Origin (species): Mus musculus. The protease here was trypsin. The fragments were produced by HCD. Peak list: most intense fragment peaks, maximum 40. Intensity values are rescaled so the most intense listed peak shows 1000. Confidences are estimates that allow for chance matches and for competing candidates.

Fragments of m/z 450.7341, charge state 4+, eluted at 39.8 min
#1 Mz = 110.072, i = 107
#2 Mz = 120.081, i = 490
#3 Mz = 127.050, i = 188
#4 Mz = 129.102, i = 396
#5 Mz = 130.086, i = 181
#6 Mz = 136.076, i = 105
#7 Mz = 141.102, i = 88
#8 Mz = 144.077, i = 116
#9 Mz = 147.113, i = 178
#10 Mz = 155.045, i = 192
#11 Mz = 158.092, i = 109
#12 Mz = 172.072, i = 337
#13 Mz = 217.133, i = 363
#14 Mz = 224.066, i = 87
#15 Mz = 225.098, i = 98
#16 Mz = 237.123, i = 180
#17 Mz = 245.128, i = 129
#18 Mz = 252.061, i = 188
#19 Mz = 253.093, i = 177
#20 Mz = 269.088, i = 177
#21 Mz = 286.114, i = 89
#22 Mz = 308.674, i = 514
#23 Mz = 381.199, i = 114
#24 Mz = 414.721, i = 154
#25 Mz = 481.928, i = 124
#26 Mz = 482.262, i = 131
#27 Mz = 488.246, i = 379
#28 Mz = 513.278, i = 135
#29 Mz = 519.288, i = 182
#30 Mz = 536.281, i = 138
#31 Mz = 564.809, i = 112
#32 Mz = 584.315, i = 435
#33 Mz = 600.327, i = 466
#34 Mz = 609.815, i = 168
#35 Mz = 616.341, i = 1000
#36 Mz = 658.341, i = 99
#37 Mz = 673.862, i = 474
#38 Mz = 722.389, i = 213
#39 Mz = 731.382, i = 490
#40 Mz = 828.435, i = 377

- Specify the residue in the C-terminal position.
  The residue is lysine (K).

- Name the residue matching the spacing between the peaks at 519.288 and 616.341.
  A gap of 97.053 fits proline (P), residue mass 97.053.

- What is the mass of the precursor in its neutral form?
  1798.907 Da; that is (m/z − 1.00728) times 4.

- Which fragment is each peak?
  147.11 is y1+ +K, 519.29 is y4+ +SRE, 616.34 is y5+ +P, 308.67 is y5++, 564.81 is y9++, 600.33 is y10++ +A, 673.86 is y11++ +F, 722.39 is y12++ +P, 481.93 is y12+++, 172.07 is b2+ +NG, 286.11 is b3+ +N, 129.10 is y1-H2O+, 130.09 is y1-NH3+, 155.05 is b2-NH3+, 269.09 is b3-NH3+, 144.08 is a2+, 217.13 is internal-PF-CO, 245.13 is internal-PF, 513.28 is internal-QRID, 120.08 is immonium F, 482.26 is y12+++ M+1

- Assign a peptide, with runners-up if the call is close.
  NGNAPFAQRIDPSREK - secure, 99%

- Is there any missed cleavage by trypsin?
  2 in total, after R9 and R14.

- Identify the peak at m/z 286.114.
  What appears at m/z 286.114 is b3+, namely the first 3 residues (NGN), charge 1+.